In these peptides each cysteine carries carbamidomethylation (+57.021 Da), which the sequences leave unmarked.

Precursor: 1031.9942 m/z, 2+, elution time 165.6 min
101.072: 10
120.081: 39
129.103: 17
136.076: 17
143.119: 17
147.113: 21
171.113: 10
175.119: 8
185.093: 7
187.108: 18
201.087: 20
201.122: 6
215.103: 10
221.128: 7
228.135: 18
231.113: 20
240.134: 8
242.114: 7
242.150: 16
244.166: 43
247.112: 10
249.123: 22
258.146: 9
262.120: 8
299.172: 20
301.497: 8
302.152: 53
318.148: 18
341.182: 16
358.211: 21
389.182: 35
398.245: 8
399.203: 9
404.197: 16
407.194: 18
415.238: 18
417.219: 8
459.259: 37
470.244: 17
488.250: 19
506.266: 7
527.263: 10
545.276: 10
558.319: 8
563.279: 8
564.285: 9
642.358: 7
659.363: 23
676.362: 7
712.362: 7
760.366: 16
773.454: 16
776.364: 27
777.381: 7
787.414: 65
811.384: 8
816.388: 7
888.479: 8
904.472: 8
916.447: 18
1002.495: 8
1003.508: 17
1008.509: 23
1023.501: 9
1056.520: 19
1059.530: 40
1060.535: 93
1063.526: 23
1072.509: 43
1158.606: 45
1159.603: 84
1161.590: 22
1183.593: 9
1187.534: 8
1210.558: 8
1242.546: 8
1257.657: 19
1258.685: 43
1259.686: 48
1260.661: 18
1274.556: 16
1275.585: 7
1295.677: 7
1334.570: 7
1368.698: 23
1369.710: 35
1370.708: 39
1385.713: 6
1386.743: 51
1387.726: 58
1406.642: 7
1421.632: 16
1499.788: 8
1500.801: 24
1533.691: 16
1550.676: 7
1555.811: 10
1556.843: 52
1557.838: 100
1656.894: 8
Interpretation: MGLLVQFSDPAQPDM[Oxidation]ELR (fairly confident, 90%)
Mods: oxidation on M15; Monoisotopic mass: 2061.9863 Da; Error: -6.1 ppm; Backbone bonds with an ion: 10 of 17; Source protein: HEAT repeat-containing protein 6 (HEATR6, A0A8V1AKP8); Protein positions: 193-210; Order not fixed by the main ion series: M1-L3, V5-Q6, P10-A11, P13-D14, M15-L17
Matched peaks: 101.07 imm(Q) | 120.08 imm(F) | 175.12 y1 | 302.15 b3 | 415.24 b4 | 564.29 y4 | 642.36 b6 | 712.36 y6-CH4SO | 776.36 y6 | 816.39 y14-NH3 2+ | 1008.51 y9-CH4SO | 1023.50 prec-NH3 2+ | 1072.51 y9 | 1159.60 b11 | 1187.53 y10 | 1274.56 y11 | 1421.63 y12
Further peaks fit a co-eluting peptide: FTASVGIQVVGDDLTVTNPK [z=2] - 147.11 y1 | 244.17 y2 | 249.12 b2 | 358.21 y3 | 407.19 b4 | 459.26 y4 | 563.28 b6 | 676.36 b7 | 1059.53 y10 | 1158.61 y11

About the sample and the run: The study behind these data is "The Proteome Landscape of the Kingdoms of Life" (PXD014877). Sample conditions: organism: Gallus gallus; fraction: high-pH fraction 7. Digestion was done with trypsin. Setup: Q Exactive, HCD.